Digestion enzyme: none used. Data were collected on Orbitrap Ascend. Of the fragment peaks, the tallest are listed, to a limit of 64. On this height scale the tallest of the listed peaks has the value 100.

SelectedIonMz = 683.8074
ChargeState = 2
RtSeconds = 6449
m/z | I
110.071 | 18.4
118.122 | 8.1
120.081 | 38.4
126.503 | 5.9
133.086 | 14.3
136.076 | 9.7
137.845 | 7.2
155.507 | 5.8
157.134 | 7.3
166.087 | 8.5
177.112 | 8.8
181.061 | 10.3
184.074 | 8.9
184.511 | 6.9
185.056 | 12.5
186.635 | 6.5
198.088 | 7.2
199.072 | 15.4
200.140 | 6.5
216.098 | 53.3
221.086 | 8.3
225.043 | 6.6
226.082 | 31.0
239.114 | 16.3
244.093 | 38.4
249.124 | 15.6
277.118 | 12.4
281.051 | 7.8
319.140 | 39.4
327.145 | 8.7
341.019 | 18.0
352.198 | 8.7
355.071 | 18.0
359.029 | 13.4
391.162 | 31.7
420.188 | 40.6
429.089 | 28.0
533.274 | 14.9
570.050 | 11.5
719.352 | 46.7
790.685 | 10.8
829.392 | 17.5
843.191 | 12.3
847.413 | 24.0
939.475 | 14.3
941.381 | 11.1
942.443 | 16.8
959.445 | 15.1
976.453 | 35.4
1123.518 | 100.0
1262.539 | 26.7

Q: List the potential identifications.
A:
  NEFEQWITHY - 99%

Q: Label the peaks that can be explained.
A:
* 110.07 = imm. H
* 120.08 = imm. F
* 136.08 = imm. Y
* 216.10 = a2
* 226.08 = b2-18
* 239.11 = internal TH
* 244.09 = b2
* 249.12 = internal EF-28
* 277.12 = internal EF
* 319.14 = y2
* 352.20 = internal ITH
* 391.16 = b3
* 420.19 = y3
* 533.27 = y4
* 719.35 = y5
* 829.39 = y6-18
* 847.41 = y6
* 976.45 = y7
* 1123.52 = y8